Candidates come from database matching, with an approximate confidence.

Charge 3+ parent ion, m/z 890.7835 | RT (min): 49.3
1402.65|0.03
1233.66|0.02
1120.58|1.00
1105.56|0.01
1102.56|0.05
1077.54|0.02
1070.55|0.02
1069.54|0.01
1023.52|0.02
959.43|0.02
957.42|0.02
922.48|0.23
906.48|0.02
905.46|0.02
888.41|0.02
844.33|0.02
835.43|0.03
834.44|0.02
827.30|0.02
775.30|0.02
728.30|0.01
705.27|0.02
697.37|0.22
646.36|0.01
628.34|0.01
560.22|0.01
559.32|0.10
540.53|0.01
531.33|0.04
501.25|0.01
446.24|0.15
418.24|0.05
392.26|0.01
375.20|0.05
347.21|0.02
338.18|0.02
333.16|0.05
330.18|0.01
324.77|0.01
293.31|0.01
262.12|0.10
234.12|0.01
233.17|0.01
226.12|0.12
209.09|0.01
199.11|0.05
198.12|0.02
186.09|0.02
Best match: (+57.02)-M(+15.99)KIISFENHSVC(+57.02)DKHLLIPC(+57.02)R
Probability: 0.40
Alternatives: none found
Marked peaks: b7 (922.48), y11-NH3++ (697.37), b3 (446.24), b4 (559.32), b2 (333.16), a3 (418.24), a4 (531.33), b7-NH3 isotope (906.48), b7-NH3 (905.46), y20++ (1233.66), b5-H2O (628.34), b5 (646.36)

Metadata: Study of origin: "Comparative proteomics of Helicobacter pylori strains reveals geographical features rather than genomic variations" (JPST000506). The sample: organism: Helicobacter pylori. The sample was digested using trypsin.